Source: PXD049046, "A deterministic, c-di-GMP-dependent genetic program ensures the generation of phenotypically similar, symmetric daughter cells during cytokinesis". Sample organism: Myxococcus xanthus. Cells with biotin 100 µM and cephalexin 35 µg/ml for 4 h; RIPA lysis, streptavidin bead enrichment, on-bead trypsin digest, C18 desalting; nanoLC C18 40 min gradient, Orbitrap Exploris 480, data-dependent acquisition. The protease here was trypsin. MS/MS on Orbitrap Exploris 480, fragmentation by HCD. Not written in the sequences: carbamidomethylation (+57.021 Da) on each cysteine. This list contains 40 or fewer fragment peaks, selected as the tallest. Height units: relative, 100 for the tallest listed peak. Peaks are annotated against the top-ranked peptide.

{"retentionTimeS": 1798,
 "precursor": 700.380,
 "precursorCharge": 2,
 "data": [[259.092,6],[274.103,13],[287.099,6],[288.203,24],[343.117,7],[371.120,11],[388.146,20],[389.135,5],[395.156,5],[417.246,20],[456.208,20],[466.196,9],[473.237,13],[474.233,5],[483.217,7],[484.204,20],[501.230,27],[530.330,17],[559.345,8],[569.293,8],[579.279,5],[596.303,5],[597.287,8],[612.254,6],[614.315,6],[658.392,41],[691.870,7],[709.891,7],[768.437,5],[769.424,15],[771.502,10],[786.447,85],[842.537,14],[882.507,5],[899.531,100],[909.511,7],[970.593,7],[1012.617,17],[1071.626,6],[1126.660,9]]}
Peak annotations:
- 288.203: y2
- 417.246: y3
- 530.330: y4
- 658.392: y5
- 786.447: y6
- 899.531: y7
- 1012.617: y8
- 1126.660: y9
- 274.103: b3
- 388.146: b4
- 501.230: b5
- 614.315: b6
- 768.437: y6-H2O
- 769.424: y6-NH3
- 882.507: y7-NH3
- 371.120: b4-NH3
- 483.217: b5-H2O
- 484.204: b5-NH3
- 596.303: b6-H2O
- 597.287: b6-NH3
- 473.237: a5
- 691.870: prec-NH3^2+
- 287.099: GDN internal
Best match: TGDNLLQQLELR
Confidence: confident
Explained intensity: 78%
Taxon: Myxococcus xanthus
Measured neutral mass: 1398.745 Da
Residues whose order the peaks leave open: T1-D3, L11-R12